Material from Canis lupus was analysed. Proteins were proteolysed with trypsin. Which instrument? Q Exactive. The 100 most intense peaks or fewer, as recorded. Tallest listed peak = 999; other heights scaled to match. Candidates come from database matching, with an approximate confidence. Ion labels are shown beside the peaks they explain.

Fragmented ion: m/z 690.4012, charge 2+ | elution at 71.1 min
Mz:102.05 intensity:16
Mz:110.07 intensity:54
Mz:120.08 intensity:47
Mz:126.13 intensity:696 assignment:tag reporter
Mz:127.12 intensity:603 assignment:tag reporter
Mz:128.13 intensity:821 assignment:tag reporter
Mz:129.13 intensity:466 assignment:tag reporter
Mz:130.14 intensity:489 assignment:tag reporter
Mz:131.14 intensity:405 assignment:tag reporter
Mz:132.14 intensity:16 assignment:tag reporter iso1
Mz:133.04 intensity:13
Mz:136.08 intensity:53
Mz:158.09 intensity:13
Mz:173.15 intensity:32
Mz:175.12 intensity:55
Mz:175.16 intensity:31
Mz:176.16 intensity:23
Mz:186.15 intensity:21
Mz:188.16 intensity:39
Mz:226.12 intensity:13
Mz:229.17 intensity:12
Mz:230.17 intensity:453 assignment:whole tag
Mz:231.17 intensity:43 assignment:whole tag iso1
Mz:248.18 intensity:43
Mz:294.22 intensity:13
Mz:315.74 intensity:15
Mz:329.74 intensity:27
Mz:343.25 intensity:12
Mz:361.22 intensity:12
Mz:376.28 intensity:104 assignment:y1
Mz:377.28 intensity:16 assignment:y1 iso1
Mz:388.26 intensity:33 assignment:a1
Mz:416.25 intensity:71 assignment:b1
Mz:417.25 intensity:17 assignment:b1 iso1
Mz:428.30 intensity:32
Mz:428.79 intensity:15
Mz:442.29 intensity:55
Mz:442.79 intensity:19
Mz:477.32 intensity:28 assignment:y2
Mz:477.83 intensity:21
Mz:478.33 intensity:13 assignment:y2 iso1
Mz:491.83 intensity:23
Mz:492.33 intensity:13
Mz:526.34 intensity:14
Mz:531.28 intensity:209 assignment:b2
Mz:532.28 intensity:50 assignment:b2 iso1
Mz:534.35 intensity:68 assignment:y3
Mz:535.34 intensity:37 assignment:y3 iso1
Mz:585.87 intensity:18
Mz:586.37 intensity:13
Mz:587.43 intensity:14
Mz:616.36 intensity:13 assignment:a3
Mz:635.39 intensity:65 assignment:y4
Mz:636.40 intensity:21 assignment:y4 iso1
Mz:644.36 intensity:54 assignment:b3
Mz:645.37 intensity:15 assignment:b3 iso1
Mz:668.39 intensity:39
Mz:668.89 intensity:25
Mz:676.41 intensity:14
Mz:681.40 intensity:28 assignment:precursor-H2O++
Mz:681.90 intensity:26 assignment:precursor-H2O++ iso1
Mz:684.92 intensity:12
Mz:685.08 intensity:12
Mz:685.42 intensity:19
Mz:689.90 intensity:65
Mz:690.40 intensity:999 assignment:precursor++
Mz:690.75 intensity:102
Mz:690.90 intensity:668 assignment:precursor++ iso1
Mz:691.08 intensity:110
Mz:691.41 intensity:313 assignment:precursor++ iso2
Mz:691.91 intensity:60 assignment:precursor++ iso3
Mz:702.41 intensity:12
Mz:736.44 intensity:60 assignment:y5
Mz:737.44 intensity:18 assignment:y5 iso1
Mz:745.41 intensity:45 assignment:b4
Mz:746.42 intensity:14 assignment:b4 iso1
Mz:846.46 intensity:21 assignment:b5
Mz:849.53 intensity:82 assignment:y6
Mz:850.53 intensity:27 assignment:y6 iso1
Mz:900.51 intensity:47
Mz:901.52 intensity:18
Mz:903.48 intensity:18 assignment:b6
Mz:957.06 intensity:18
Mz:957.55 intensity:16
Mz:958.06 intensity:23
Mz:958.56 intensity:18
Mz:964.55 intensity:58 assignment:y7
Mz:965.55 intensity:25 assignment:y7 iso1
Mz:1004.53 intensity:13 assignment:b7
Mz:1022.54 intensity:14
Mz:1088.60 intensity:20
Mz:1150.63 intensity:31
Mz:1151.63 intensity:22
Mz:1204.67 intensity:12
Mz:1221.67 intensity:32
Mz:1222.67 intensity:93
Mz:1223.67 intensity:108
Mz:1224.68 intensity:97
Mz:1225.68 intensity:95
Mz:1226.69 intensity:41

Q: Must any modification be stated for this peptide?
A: Reportable modification: yes; a TMT 6/10/11-plex tag on the N-terminus and a TMT 6/10/11-plex tag on K8.

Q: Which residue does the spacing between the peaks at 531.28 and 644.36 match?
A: The step is 113.08; leucine or isoleucine (L/I) has residue mass 113.08 and matches it.

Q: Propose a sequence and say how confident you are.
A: [+229.1629]-WDLTTGTK[+229.1629]
Estimated probability: 99%

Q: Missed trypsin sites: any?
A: Missed cleavages: none.

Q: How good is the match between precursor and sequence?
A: The calculated m/z comes out at 690.4004, for an error of +1.2 ppm.